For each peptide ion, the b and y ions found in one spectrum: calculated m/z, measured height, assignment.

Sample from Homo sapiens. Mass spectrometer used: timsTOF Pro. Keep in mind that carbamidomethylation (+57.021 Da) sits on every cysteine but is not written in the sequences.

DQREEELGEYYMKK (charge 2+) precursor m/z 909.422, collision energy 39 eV
406.248 9 y(3)
732.375 59 y(5)
787.322 80 b(6)
861.417 81 y(6)
900.406 100 b(7)
1086.470 9 b(9)
1249.533 57 b(10)

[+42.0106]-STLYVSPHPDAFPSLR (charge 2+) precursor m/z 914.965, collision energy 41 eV
344.182 48 b(3)
472.288 39 y(4)
507.245 100 b(4)
606.313 37 b(5)
619.356 27 y(5)
690.393 17 y(6)
693.345 26 b(6)
805.420 21 y(7)
902.473 47 y(8)
927.457 29 b(8)
1024.510 21 b(9)
1039.532 26 y(9)
1136.585 23 y(10)

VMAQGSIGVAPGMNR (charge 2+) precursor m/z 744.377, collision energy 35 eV
231.116 21 b(2)
302.153 30 b(3)
430.212 14 b(4)
477.224 16 y(4)
487.233 37 b(5)
574.265 31 b(6)
574.277 100 y(5)
645.314 21 y(6)
687.349 13 b(7)
744.371 56 b(8)
744.382 22 y(7)
801.404 43 y(8)
843.439 6 b(9)
914.476 11 b(10)
914.488 32 y(9)
1001.520 14 y(10)
1058.541 39 y(11)
1186.600 31 y(12)
1257.637 26 y(13)

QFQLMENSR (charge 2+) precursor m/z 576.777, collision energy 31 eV
376.194 72 y(3)
404.193 81 b(3)
505.237 61 y(4)
517.277 54 b(4)
636.277 100 y(5)
749.361 79 y(6)
877.420 96 y(7)
1024.488 71 y(8)

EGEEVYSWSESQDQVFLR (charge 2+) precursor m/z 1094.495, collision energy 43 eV
316.114 23 b(3)
435.271 98 y(3)
445.157 10 b(4)
534.340 53 y(4)
544.225 100 b(5)
662.398 46 y(5)
707.288 39 b(6)
777.425 40 y(6)
794.320 86 b(7)
905.484 53 y(7)
980.400 53 b(8)
992.516 42 y(8)
1121.559 33 y(9)
1208.591 19 y(10)
1394.670 53 y(11)

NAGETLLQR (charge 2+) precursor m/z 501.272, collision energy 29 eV
243.109 50 b(3)
303.178 29 y(2)
416.262 56 y(3)
529.346 73 y(4)
586.283 34 b(6)
630.393 100 y(5)
759.436 70 y(6)
816.457 85 y(7)
887.495 63 y(8)

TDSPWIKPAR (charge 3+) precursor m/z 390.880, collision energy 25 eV
217.082 35 b(2)
343.209 100 y(3)
434.264 60 y(7)²⁺
471.304 54 y(4)
477.780 22 y(8)²⁺
535.293 58 y(9)²⁺
584.388 92 y(5)
770.467 61 y(6)
867.520 25 y(7)